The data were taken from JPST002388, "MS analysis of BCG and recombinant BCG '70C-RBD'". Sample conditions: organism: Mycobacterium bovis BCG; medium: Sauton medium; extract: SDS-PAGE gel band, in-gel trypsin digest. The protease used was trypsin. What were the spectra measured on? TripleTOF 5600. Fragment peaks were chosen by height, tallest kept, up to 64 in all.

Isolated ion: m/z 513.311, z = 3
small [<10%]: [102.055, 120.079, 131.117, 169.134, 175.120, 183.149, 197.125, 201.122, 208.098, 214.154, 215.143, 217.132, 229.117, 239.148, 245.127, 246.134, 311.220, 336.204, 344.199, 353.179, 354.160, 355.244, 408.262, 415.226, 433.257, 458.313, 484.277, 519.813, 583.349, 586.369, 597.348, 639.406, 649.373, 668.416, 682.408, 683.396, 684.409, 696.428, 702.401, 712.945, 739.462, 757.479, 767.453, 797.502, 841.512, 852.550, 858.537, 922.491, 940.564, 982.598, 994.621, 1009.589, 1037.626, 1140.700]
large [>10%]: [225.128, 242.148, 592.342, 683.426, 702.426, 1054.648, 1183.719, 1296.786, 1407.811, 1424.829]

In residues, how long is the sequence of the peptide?
Residues: 13.

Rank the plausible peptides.
IQLEPVRPFVALR
Reliability: almost certain
Lower-ranked matches: n/a

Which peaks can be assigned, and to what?
imm E (102.055) | imm F (120.079) | y1 (175.120) | a2 (214.154) | internal PF-CO (217.132) | b2-NH3 (225.128) | b2 (242.148) | internal PF (245.127) | internal PFV (344.199) | y4 (458.313) | b4 (484.277) | y10-H2O(2+) (583.349) | y10(2+) (592.342) | internal PVRPF (597.348) | b12(2+) (682.408) | y6 (702.426) | y7-NH3 (841.512) | y7 (858.537) | y8-NH3 (940.564) | y9-NH3 (1037.626) | y9 (1054.648) | y11 (1296.786) | y12-NH3 (1407.811) | y12 (1424.829)

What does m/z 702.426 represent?
It is y6 at m/z 702.426: the last 6 residues (PFVALR), charge 1+.

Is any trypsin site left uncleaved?
No missed cleavages.

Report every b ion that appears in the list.
b2, b4 and b12.

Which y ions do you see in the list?
y1, y4, y6, y7, y9, y10, y11 and y12.